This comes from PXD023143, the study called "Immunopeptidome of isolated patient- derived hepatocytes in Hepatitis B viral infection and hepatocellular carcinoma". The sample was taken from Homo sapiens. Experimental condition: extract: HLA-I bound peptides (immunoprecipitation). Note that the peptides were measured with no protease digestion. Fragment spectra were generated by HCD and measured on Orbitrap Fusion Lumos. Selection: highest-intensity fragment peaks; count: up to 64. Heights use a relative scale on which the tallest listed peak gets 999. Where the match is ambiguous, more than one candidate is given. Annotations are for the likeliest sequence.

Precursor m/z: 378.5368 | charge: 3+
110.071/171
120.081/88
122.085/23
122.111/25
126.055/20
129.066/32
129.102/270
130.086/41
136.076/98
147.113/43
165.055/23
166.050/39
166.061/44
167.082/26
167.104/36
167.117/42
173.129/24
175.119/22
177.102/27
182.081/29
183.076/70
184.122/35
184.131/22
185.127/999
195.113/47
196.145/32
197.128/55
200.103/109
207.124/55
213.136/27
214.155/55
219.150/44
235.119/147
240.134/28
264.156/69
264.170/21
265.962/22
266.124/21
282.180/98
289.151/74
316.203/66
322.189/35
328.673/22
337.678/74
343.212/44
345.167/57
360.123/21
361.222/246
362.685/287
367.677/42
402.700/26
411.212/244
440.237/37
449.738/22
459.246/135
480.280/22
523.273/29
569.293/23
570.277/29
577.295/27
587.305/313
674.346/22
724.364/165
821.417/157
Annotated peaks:
| m/z | ion |
|---|---|
| 322.189 | y2 |
| 459.246 | y3 |
| 587.305 | y4 |
| 724.364 | y5 |
| 362.685 | y5^2 |
| 821.417 | y6 |
| 411.212 | y6^2 |
| 200.103 | b2 |
| 569.293 | y4-18 |
| 570.277 | y4-17 |
| 402.700 | y6-17^2 |
| 523.273 | y8-17^2 |
| 183.076 | b2-17 |
| 110.071 | H immonium |
| 120.081 | F immonium |
Putative peptide: AQIPHQHRF
Probability: 0.99
Modified residues: none | Formula: C51H76N18O12 | Error: -0.4 ppm | Share of listed intensity explained: 36% | Bonds covered: 6 of 8 | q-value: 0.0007 | From protein: Hepatocyte growth factor-like protein (MST1, P26927) | Residues: 309-317 | Observed mass: 1132.589 Da | Residues the ladder does not order: A1-Q2, R8-F9